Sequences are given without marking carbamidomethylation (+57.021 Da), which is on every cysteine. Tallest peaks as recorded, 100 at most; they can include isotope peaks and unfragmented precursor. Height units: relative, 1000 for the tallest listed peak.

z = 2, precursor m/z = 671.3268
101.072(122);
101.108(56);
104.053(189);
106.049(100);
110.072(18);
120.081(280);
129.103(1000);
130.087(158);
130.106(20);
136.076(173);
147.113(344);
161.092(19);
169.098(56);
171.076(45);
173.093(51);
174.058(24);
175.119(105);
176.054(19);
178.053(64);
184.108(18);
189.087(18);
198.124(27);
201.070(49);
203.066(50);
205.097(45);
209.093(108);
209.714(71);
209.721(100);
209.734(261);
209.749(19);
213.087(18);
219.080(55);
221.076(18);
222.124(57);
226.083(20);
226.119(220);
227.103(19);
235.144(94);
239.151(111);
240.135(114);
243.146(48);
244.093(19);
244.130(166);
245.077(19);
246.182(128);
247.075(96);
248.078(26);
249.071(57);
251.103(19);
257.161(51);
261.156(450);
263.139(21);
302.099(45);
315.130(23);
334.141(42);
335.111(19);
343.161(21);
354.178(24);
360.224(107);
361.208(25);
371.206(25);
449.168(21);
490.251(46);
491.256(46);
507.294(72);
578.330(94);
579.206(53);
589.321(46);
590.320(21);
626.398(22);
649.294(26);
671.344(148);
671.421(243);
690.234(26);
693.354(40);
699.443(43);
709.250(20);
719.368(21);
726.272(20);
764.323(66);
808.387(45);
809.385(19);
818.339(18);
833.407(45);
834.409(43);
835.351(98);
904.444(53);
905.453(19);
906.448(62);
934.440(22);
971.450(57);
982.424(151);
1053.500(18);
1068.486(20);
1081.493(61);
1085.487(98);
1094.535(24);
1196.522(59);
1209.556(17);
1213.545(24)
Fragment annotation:
- 101.072: immonium Q
- 101.108: a(1)
- 120.081: immonium F
- 129.103: y(1)-H2O
- 130.087: y(1)-NH3
- 130.106: y(1)-H2O iso1
- 136.076: immonium Y
- 147.113: y(1)
- 239.151: b(2)-H2O
- 240.135: b(2)-NH3
- 243.146: y(2)-H2O
- 244.130: y(2)-NH3
- 257.161: b(2)
- 261.156: y(2)
- 302.099: int DDA
- 334.141: int DAF
- 354.178: b(3)-NH3
- 360.224: y(3)
- 371.206: b(3)
- 449.168: int DDAF
- 507.294: y(4)
- 578.330: y(5)
- 649.294: b(5)
- 693.354: y(6)
- 764.323: b(6)
- 808.387: y(7)
- 809.385: y(7) iso1
- 818.339: b(7)-NH3
- 835.351: b(7)
- 971.450: y(8)
- 982.424: b(8)
- 1053.500: a(9)
- 1081.493: b(9)
- 1085.487: y(9)
- 1196.522: y(10)-NH3
- 1213.545: y(10)
Candidate: KQNYDDAFVNK - very strong
Mods: none; Molecular formula: C59H88N16O20; Taxon: Macrostomum lignano; Neutral mass: 1340.639 Da; Stretches of unproven order: none

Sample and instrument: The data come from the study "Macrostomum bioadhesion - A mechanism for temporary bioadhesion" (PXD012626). The sample material stems from Macrostomum lignano. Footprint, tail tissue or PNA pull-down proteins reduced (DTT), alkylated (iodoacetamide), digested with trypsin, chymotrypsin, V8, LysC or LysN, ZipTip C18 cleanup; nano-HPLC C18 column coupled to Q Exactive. Experimental condition: strain: DV1; material: tail tissue; extract: deglycosylated. Protein digestion was performed with trypsin. Instrument = Q Exactive; fragmentation = HCD.